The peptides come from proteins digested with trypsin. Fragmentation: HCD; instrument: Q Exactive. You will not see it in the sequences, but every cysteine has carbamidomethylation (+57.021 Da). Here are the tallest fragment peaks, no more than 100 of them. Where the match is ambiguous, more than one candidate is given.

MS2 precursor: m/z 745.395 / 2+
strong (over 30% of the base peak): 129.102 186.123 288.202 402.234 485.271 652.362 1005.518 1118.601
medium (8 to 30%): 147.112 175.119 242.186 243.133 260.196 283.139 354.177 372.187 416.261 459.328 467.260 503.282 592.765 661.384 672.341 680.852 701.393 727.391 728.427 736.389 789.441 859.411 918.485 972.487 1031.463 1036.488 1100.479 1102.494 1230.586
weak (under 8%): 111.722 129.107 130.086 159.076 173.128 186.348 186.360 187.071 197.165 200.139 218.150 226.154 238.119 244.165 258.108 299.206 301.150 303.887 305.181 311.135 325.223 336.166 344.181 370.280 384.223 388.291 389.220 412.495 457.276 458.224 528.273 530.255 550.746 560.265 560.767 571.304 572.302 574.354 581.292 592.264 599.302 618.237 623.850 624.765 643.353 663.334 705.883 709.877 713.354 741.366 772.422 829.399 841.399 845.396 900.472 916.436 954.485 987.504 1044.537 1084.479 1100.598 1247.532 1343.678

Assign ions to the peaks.
y1-H2O+ = 129.102; y1-NH3+ = 130.086; y1+ = 147.112; a2+ = 159.076; internal-GK = 186.123; b2+ = 187.071; internal-AK = 200.139; y2-H2O+ = 242.186; internal-EQ = 258.108; y2+ = 260.196; internal-GKI = 299.206; internal-DGK = 301.150; b4-H2O+ = 354.177; y3-H2O+ = 370.280; b4+ = 372.187; y3+ = 388.291; a5+ = 457.276; internal-ISEQ = 458.224; y4+ = 459.328; b5-H2O+ = 467.260; b5+ = 485.271; b6+ = 572.302; y5+ = 574.354; y11++ = 623.850; y12-H2O++ = 643.353; y12++ = 652.362; y6+ = 661.384; b13-H2O++ = 663.334; b13++ = 672.341; y13++ = 709.877; prec-H2O++ = 736.389; y7-NH3+ = 772.422; y7+ = 789.441; b8+ = 829.399; y8-H2O+ = 900.472; b9+ = 916.436; y8+ = 918.485; y9-H2O+ = 987.504; y9+ = 1005.518; b10+ = 1031.463; b11-H2O+ = 1084.479; y10-H2O+ = 1100.598; b11+ = 1102.494; y10+ = 1118.601; b12+ = 1230.586; b13+ = 1343.678

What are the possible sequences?
ADGKISEQSDAKLK (confidence 0.99)

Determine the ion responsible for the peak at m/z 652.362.
Peak m/z 652.362 -> y12++: the last 12 residues (GKISEQSDAKLK), charge 2+.

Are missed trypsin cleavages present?
The number of missed sites is 2: after K4 and K12.

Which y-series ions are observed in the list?
y1, y2, y3, y4, y5, y6, y7, y8, y9, y10, y11, y12 and y13.